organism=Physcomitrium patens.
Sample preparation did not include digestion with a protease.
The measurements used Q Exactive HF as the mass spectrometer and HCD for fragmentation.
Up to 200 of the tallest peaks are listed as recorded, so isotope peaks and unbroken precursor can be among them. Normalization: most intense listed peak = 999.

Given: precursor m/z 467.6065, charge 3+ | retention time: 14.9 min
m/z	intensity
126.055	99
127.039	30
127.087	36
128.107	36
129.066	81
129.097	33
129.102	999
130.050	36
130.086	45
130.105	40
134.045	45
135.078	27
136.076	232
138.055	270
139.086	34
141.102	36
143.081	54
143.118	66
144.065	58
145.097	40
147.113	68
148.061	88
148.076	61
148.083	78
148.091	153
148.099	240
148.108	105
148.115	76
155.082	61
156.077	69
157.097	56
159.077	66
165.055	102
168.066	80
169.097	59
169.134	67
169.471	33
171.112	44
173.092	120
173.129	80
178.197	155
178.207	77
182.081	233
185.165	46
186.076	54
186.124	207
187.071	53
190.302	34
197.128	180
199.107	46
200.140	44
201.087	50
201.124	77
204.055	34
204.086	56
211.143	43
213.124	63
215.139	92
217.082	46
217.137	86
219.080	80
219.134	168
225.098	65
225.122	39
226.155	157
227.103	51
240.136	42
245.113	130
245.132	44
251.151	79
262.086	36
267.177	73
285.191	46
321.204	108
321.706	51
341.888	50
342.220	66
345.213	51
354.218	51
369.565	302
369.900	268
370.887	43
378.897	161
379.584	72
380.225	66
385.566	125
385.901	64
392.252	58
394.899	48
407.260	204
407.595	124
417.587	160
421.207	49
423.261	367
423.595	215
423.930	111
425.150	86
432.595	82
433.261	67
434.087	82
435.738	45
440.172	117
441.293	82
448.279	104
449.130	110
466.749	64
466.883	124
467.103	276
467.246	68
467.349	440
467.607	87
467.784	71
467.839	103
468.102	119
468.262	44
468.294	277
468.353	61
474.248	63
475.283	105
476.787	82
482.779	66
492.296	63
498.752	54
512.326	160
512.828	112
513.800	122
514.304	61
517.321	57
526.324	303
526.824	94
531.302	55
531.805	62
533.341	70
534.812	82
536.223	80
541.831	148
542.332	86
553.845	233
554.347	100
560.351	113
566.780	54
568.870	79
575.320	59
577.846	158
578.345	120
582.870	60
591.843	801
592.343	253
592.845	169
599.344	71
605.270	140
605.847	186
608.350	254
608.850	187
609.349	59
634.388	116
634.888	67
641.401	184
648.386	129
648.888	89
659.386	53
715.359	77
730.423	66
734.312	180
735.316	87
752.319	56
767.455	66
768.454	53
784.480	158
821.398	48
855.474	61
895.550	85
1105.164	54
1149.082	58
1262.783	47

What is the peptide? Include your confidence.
{"GKVRPATGKGVMLS": "confident"}

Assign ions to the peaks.
mz,ion
219.134,y2
608.350,y12^2
186.124,b2
285.191,b3
441.293,b4
767.455,b8
895.550,b9
448.279,b9^2
476.787,b10^2
526.324,b11^2
591.843,b12^2
648.386,b13^2
201.124,y2-H2O
599.344,y12-H2O^2
169.097,b2-NH3
517.321,b11-H2O^2
467.607,p^3
526.824,b11^2+i
592.343,b12^2+i
592.845,b12^2+2i
608.850,y12^2+i
609.349,y12^2+2i
648.888,b13^2+i
768.454,b8+i

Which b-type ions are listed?
b2, b3, b4, b8, b9, b10, b11, b12 and b13.